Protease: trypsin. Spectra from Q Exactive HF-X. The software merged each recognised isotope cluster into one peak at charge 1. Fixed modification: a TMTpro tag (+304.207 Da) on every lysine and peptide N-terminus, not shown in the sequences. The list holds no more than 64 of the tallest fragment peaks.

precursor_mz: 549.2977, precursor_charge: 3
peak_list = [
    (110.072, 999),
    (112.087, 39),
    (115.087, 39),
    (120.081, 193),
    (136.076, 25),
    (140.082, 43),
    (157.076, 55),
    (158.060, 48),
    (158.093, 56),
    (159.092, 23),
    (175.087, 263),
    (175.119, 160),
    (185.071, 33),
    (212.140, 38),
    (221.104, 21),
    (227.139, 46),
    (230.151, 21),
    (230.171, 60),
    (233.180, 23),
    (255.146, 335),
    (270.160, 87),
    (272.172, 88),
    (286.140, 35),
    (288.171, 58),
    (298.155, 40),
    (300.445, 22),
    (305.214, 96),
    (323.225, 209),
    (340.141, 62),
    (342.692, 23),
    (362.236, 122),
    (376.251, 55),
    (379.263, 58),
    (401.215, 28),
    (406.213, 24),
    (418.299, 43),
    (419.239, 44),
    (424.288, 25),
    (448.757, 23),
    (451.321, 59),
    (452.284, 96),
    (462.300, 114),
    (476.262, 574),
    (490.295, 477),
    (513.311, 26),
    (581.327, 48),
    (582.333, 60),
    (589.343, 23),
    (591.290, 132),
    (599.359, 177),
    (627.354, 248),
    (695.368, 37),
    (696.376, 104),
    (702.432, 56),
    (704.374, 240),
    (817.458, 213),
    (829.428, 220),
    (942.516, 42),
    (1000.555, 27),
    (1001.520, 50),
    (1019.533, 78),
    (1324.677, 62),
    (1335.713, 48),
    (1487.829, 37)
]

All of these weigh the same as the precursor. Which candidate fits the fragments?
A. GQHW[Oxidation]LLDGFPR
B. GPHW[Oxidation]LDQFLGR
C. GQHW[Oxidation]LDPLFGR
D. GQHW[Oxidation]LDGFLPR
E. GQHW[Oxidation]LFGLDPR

A, peptide GQHW[Oxidation]LLDGFPR. Matched fragment ions of the b and y series: 13 for A, 2 for B, 10 for C, 11 for D and 10 for E.

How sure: 90%
Interpreted peaks:
175.119 y1
272.172 y2
419.239 y3
476.262 y4
591.290 y5
704.374 y6
817.458 y7
1019.533 y8
362.236 b1
490.295 b2
627.354 b3
829.428 b4
942.516 b5
158.093 y1-NH3
255.146 y2-NH3
1001.520 y8-H2O
406.213 b4-H2O²⁺
462.300 a2
599.359 a3
286.140 internal LDG
340.141 internal HW[Oxidation]
110.072 imm H
112.087 imm R-NH3
120.081 imm F
159.092 imm W
305.214 intact tag